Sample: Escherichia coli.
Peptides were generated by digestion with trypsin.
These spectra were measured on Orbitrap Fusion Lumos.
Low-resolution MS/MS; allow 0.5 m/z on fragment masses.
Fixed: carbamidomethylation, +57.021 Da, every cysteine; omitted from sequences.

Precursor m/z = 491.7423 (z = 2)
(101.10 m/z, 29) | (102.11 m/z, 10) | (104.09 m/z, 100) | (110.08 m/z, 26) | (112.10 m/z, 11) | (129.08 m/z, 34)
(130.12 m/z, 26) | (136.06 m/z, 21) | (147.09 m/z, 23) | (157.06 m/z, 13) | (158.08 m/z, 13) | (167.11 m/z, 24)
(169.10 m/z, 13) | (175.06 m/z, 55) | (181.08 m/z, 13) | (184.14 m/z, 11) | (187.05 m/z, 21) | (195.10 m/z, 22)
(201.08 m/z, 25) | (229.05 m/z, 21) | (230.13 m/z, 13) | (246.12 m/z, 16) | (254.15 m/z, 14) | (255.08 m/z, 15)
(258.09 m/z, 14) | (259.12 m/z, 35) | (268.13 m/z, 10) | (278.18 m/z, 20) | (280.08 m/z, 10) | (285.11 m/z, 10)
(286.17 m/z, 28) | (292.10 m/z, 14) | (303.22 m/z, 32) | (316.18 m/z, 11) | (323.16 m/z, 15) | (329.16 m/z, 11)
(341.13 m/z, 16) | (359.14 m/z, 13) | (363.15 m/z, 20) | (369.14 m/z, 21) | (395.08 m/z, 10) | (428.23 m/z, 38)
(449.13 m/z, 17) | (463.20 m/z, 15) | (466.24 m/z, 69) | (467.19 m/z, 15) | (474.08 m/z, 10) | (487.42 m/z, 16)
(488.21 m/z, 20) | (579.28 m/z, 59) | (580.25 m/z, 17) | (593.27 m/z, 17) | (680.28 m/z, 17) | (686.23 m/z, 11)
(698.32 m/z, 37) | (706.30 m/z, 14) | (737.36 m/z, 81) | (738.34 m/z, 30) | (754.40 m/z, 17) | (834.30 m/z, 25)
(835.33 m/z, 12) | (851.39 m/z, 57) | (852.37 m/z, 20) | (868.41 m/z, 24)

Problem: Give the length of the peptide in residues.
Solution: Its length is 8 residues.

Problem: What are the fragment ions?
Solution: [(175.06, "y1"), (303.22, "y2"), (466.24, "y3"), (579.28, "y4"), (737.36, "y6"), (369.14, "y6++"), (851.39, "y7"), (246.12, "b2"), (157.06, "y1-H2O"), (158.08, "y1-NH3"), (229.05, "b2-NH3"), (285.11, "b3-H2O or y2-H2O"), (286.17, "y2-NH3 or b3-NH3"), (680.28, "b6 or y5"), (136.06, "imm. Y"), (467.19, "y3 iso1"), (580.25, "y4 iso1"), (738.34, "y6 iso1"), (852.37, "y7 iso1")]

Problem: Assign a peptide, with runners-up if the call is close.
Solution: MNGTIYQR 99%

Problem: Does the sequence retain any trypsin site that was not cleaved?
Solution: The peptide contains none.

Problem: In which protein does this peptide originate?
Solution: Inner membrane protein YjcH (yjcH, P0AF54), residues 1 to 8.

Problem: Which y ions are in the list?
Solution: y1, y2, y3, y4, y6 and y7.